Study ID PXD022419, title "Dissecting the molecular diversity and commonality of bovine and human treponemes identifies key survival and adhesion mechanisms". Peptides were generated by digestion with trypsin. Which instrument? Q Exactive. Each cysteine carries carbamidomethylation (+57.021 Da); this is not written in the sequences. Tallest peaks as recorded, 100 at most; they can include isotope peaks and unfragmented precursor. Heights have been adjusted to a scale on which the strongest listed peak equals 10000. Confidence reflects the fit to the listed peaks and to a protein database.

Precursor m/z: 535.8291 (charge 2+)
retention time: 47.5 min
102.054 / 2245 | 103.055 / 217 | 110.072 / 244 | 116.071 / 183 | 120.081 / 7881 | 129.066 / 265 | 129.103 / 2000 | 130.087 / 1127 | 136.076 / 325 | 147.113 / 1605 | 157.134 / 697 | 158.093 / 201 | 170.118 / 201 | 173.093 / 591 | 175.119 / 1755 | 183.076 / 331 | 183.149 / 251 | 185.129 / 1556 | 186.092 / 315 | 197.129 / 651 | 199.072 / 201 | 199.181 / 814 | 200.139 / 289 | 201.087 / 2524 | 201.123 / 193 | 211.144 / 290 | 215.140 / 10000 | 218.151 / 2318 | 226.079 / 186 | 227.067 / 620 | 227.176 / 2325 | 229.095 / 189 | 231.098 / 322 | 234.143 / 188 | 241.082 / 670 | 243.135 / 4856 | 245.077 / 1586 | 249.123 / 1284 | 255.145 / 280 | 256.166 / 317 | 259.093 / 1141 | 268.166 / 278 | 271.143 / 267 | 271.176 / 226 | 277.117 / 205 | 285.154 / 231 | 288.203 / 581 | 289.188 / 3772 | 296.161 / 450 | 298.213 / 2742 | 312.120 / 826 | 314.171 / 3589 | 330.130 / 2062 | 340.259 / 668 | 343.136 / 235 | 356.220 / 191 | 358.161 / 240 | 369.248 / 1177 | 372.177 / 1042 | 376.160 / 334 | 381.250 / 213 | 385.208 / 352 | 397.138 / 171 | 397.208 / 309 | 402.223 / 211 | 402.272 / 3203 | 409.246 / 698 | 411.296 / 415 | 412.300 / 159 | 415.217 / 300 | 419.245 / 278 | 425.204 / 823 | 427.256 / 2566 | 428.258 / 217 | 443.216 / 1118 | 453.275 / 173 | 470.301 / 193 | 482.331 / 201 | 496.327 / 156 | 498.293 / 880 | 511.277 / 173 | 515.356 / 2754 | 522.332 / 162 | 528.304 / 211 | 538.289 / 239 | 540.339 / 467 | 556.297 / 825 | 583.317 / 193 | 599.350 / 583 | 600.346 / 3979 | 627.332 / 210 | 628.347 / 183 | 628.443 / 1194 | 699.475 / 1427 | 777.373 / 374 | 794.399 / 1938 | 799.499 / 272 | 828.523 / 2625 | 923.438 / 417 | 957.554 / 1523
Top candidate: IEEAILLAAK
Match confidence: 99%
PTMs: none
Calculated monoisotopic mass: 1069.6383 Da
Precursor error: +5.0 ppm
From protein: Selenium-dependent molybdenum hydroxylase 1 (HMPREF9195_00863, A0AA87NTT9)
Protein positions: 148-157
Identified fragments:
- 102.054: immonium E
- 129.103: y1-18
- 130.087: y1-17
- 147.113: y1
- 200.139: y2-18
- 201.123: y2-17
- 215.140: a2
- 218.151: y2
- 243.135: b2
- 256.166: int. LAA
- 271.176: y3-18
- 289.188: y3
- 296.161: int. EAI-18
- 298.213: int. AIL
- 312.120: int. EEA-18
- 314.171: int. EAI
- 330.130: int. EEA
- 340.259: int. ILL
- 369.248: int. LLAA
- 372.177: b3
- 402.272: y4
- 411.296: int. AILL
- 412.300: int. AILL+i
- 415.217: a4
- 425.204: b4-18
- 427.256: int. EAIL
- 428.258: int. EAIL+i
- 443.216: b4
- 515.356: y5
- 528.304: a5
- 538.289: b5-18
- 556.297: b5
- 628.443: y6
- 699.475: y7
- 828.523: y8
- 957.554: y9